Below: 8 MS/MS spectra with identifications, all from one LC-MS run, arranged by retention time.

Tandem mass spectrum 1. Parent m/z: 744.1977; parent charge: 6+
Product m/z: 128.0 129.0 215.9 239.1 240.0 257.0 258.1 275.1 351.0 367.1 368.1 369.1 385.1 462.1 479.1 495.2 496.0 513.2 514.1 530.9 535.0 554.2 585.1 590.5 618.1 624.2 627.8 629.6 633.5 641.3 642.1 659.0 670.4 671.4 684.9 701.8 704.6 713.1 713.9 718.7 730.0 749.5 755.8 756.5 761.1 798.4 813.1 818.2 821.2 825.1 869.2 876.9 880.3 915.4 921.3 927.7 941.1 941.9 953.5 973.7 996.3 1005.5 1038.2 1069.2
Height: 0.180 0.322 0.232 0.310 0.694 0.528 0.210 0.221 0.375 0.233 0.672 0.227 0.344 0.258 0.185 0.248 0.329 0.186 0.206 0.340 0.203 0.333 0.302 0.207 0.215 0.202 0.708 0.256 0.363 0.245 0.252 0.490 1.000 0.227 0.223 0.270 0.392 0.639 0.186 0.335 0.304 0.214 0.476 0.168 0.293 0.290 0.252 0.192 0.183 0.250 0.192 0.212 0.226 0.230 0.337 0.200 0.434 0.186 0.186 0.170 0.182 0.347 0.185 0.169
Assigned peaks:
| m/z | ion |
|---|---|
| 275.1 | y2 +QK |
| 915.4 | y7 |
| 684.9 | b11++ |
| 813.1 | b13++ +QQ |
| 876.9 | b14++ +Q |
| 941.1 | b15++ +Q |
| 1069.2 | b17++ +QQ |
| 713.1 | b17+++ |
| 755.8 | b18+++ +Q |
| 129.0 | y1-H2O |
Hits:
* TNLHLQIHHHHQQQQQQQQQQQQQQQQQQQQQQQK (prob. 90%)
Elemental formula: C182H287N71O62; Monoisotopic mass: 4459.1487 Da; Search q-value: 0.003; Protein match: Smrter, isoform G (Smr, M9PGZ8); Residues the ladder does not order: T1-H11, Q34-K35

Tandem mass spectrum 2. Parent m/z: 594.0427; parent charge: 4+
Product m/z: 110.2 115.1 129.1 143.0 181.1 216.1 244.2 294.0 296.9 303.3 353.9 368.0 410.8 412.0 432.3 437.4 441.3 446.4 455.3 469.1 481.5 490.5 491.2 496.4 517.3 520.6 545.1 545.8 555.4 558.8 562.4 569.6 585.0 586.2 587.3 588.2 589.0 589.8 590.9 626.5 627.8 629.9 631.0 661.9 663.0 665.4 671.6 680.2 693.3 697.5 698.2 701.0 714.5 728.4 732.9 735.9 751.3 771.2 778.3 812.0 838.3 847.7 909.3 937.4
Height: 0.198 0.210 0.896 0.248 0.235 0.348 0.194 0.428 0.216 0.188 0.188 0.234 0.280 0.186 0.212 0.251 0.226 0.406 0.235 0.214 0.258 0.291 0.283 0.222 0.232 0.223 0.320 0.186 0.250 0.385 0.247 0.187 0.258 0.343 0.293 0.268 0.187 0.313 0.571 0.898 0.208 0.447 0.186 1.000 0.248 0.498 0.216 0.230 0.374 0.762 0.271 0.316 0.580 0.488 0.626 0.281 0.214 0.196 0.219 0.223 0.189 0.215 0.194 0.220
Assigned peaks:
| m/z | ion |
|---|---|
| 294.0 | y2 +M(+15.99)K |
| 937.4 | y7 |
| 555.4 | y9++ +TA |
| 590.9 | y10++ +A |
| 626.5 | y11++ +A |
| 661.9 | y12++ +A |
| 697.5 | y13++ +A |
| 732.9 | y14++ +A |
| 812.0 | y16++ +SA |
| 847.7 | y17++ +A |
| 216.1 | b2 +SQ |
| 680.2 | b6 |
| 751.3 | b7 +A |
| 838.3 | b8 +S |
| 909.3 | b9 +A |
| 129.1 | y1-H2O |
| 517.3 | b11-H2O++ |
| 455.3 | b9++ or b4-NH3 |
| 589.8 | p-H2O++++ |
| 110.2 | H immonium |
Hits:
* SQQQHAASAAAAAATAHQQHLM(+15.99)K (prob. 99%)
Elemental formula: C97H157N35O33S; Monoisotopic mass: 2372.1404 Da; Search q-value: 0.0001; Residues the ladder does not order: S1-Q2, Q3-A6, T15-A16, H17-L21, M22-K23

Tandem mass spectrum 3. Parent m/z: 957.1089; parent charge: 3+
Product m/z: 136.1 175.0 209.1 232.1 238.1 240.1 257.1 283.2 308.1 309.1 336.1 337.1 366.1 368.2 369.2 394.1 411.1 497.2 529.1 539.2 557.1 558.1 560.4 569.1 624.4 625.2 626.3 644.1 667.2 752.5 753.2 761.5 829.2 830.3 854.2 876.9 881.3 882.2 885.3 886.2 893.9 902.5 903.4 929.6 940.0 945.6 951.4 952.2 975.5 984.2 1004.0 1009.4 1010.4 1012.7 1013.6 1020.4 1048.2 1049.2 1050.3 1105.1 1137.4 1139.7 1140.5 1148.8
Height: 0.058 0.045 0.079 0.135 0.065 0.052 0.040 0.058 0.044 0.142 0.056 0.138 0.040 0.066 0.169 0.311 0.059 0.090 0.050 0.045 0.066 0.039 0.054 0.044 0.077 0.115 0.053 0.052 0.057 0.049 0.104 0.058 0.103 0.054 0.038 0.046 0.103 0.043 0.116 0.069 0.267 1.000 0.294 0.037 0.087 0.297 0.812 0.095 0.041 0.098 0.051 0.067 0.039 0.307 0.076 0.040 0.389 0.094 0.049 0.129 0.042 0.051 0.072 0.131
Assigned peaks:
| m/z | ion |
|---|---|
| 175.0 | y1 +R |
| 232.1 | y2 +G |
| 369.2 | y3 +H |
| 497.2 | y4 +Q |
| 625.2 | y5 +Q |
| 753.2 | y6 +Q |
| 881.3 | y7 +Q |
| 1009.4 | y8 +Q |
| 1137.4 | y9 +Q |
| 761.5 | y12++ +QQQ |
| 902.5 | y15++ +PGQ |
| 984.2 | y16++ +Y |
| 1012.7 | y17++ +G |
| 1048.2 | y18++ +A |
| 1105.1 | y19++ +N |
| 1148.8 | y20++ +S |
| 283.2 | b3 +QPG |
| 411.1 | b5 +AG |
| 209.1 | b2-NH3 |
| 336.1 | b4-H2O |
| 337.1 | b4-NH3 |
| 394.1 | b5-NH3 |
| 557.1 | b6-NH3 |
| 644.1 | b7-NH3 |
| 829.2 | b9-NH3 |
| 885.3 | b10-H2O |
| 951.4 | p-H2O+++ |
| 136.1 | Y immonium |
| 626.3 | y5 iso1 |
| 830.3 | b9-NH3 iso1 |
| 882.2 | y7 iso1 |
| 1010.4 | y8 iso1 |
Hits:
* QPGAGYSNAGYPGQQQQQQQQQQHGR (prob. 99%)
Elemental formula: C118H177N43O42; Monoisotopic mass: 2868.3036 Da; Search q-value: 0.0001; Protein match: Uncharacterized protein CG7065 (CG7065, Q7YZA2); Residues the ladder does not order: Q1-G3, A4-G5, P12-Q14

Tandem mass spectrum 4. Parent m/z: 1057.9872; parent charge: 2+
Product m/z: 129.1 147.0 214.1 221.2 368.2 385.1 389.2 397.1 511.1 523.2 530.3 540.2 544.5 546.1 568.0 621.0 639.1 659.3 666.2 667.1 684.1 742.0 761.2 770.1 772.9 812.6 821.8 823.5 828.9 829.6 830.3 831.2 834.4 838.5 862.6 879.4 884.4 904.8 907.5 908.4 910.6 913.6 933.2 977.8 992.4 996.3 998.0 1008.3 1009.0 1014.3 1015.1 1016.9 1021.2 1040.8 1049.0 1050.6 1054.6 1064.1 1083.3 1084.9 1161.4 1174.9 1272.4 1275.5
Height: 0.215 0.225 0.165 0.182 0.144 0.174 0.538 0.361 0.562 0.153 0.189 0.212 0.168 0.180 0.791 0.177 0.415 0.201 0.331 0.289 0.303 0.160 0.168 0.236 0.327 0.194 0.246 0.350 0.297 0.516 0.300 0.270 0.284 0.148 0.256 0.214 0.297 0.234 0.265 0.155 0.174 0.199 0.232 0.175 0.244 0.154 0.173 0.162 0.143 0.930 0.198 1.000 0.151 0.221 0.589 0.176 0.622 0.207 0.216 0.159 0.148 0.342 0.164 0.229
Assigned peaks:
| m/z | ion |
|---|---|
| 147.0 | y1 +K |
| 389.2 | y4 +GNA |
| 659.3 | y8 |
| 830.3 | y11 +GGG |
| 1014.3 | y13 +PS |
| 1161.4 | y14 +M(+15.99) |
| 1275.5 | y16 +GG |
| 684.1 | b10 |
| 129.1 | y1-H2O |
| 996.3 | y13-H2O |
| 397.1 | b6-NH3 |
| 511.1 | b8-NH3 |
| 568.0 | b9-NH3 |
| 666.2 | b10-H2O |
| 879.4 | b13-H2O |
| 1083.3 | b15-H2O |
| 1049.0 | p-H2O++ |
Hits:
* QGGGGGGGGVGVGGM(+15.99)PSGGGGGGVGNAK (prob. 90%)
Elemental formula: C82H135N31O33S; Monoisotopic mass: 2113.9559 Da; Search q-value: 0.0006; Protein match: Discs overgrown protein kinase (dco, O76324); Residues the ladder does not order: Q1-V10, G11-V12, P16-S17, G21-V24, G25-A27

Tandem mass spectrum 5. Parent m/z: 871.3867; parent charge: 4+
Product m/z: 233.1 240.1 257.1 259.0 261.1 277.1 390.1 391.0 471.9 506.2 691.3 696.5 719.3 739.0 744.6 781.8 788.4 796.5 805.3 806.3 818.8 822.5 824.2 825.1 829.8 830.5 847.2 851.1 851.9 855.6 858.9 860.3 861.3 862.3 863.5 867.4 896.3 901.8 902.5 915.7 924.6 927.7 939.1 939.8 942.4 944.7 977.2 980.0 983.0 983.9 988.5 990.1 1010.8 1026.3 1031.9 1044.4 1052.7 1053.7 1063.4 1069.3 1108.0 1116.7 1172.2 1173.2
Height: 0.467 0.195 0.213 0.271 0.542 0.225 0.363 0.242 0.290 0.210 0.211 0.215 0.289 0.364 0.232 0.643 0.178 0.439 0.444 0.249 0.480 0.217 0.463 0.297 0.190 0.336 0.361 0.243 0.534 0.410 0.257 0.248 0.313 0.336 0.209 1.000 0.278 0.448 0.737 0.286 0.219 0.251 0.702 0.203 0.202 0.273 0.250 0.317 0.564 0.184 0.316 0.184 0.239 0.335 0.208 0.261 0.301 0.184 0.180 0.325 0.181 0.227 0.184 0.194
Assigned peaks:
| m/z | ion |
|---|---|
| 506.2 | y4 |
| 805.3 | y7 +GEI |
| 942.4 | y8 +H |
| 471.9 | y8++ |
| 796.5 | y13++ |
| 860.3 | y14++ +Q |
| 924.6 | y15++ +Q |
| 988.5 | y16++ +Q |
| 1052.7 | y17++ +Q |
| 1116.7 | y18++ +Q |
| 901.8 | y22+++ |
| 944.7 | y23+++ +Q |
| 983.0 | y24+++ +D |
| 1031.9 | y25+++ +M(+15.99) |
| 261.1 | b2 +ME |
| 390.1 | b3 +E |
| 788.4 | y7-NH3 |
| 233.1 | a2 |
| 806.3 | y7 iso1 |
Hits:
* MEEM(+15.99)DQSQQQQQQQQHQQQQHGEIMLSR (prob. 95%)
Elemental formula: C137H220N48O53S3; Monoisotopic mass: 3481.5157 Da; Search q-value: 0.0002; Protein match: Box A-binding factor (srp, P52172); Residues the ladder does not order: M1-E2, S7-Q10, H16-Q20, G22-I24, M25-R28

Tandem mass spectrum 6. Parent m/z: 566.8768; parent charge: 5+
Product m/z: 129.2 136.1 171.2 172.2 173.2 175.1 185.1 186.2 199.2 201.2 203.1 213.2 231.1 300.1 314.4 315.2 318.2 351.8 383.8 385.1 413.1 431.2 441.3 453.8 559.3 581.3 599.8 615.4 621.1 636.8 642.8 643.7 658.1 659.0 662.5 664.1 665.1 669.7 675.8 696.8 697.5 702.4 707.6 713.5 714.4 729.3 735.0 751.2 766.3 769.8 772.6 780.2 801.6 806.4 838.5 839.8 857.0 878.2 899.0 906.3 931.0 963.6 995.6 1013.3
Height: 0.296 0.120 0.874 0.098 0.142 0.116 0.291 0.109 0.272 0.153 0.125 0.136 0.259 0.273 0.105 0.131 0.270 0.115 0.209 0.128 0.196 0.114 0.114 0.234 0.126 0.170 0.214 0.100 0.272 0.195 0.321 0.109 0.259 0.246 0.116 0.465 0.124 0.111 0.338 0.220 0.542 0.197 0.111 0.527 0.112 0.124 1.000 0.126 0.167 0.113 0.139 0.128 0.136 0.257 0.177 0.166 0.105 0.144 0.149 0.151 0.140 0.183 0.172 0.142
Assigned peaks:
| m/z | ion |
|---|---|
| 175.1 | y1 +R |
| 766.3 | y6 |
| 383.8 | y6++ |
| 441.3 | y7++ +D |
| 769.8 | y12++ |
| 838.5 | y13++ +H |
| 931.0 | y15++ +GK |
| 995.6 | y16++ +E |
| 664.1 | y16+++ |
| 697.5 | y17+++ +V |
| 199.2 | b2 +VV |
| 171.2 | a2 |
| 315.2 | y5++ or b6++ |
| 735.0 | y18+++ or b19+++ |
Hits:
* VVDDSILVEGKHEERQDDHGHIM(+15.99)R (prob. 99%)
Elemental formula: C117H188N38O42S; Monoisotopic mass: 2829.3464 Da; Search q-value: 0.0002; Protein match: Heat shock protein 26 (Hsp26, P02517); Residues the ladder does not order: D3-L7, G10-K11, E13-D17, H19-M23

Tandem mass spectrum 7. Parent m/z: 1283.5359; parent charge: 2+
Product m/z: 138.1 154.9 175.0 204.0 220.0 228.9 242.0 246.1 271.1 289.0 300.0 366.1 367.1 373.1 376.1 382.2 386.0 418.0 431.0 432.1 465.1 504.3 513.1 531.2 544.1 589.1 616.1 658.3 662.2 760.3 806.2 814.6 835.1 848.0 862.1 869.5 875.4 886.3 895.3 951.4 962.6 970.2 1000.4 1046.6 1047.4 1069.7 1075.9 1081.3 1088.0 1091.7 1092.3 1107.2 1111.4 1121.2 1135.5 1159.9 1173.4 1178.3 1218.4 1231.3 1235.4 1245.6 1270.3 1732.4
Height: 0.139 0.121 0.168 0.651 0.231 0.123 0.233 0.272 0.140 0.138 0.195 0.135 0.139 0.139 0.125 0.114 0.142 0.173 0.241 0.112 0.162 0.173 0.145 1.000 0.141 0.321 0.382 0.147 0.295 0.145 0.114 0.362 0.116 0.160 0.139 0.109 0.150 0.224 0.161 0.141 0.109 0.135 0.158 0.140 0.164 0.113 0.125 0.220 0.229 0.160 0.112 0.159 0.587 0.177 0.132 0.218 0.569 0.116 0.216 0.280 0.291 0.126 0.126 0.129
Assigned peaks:
| m/z | ion |
|---|---|
| 175.0 | y1 +R |
| 289.0 | y2 +N |
| 531.2 | y4 +QN |
| 662.2 | y5 +M |
| 962.6 | y7 +NW |
| 1218.4 | y9 +QQ |
| 1173.4 | y28++ |
| 835.1 | b12 |
| 271.1 | y2-H2O |
| 386.0 | y3-NH3 |
| 513.1 | y4-H2O |
| 589.1 | b8-H2O |
| 760.3 | b11-H2O |
| 465.1 | a6 |
Hits:
* GYAGGSGGGGGGGGGGGGGGGQQNWMQNNR (prob. 90%)
Elemental formula: C100H148N40O39S; Monoisotopic mass: 2565.0548 Da; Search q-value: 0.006; Residues the ladder does not order: G1-Y2, A3-G12, N24-W25, Q27-N28

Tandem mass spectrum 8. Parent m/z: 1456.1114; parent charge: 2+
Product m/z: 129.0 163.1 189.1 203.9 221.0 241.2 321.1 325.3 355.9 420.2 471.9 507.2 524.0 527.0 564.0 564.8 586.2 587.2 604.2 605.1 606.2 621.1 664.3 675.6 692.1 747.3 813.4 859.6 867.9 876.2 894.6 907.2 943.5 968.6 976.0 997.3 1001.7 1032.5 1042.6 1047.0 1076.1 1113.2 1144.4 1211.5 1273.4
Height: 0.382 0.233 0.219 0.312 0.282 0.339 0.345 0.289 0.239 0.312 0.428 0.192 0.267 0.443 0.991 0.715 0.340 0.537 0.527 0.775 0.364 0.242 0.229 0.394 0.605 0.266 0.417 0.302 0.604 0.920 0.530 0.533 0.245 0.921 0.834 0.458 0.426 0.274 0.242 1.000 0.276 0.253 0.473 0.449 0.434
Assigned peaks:
| m/z | ion |
|---|---|
| 321.1 | y3 +SSK |
| 420.2 | y4 +V |
| 507.2 | y5 +S |
| 604.2 | y6 +P |
| 976.0 | y18++ |
| 1032.5 | b9 |
| 129.0 | y1-H2O |
| 943.5 | b8-H2O |
Hits:
* IKM(+15.99)EDAEQADEEDEEEEEAAPSVSSK (prob. 90%)
Elemental formula: C116H183N29O56S; Monoisotopic mass: 2910.2084 Da; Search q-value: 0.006; Protein match: DNA topoisomerase 2 (Top2, P15348); Residues the ladder does not order: I1-Q8, D10-A20, S24-K26

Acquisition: Species in the dataset: Drosophila melanogaster and Homo sapiens. Sample details: strain: S2. Peptides were generated by digestion with trypsin. The instrument in this experiment was Orbitrap Fusion. Expect fragment mass errors of up to 0.5 m/z.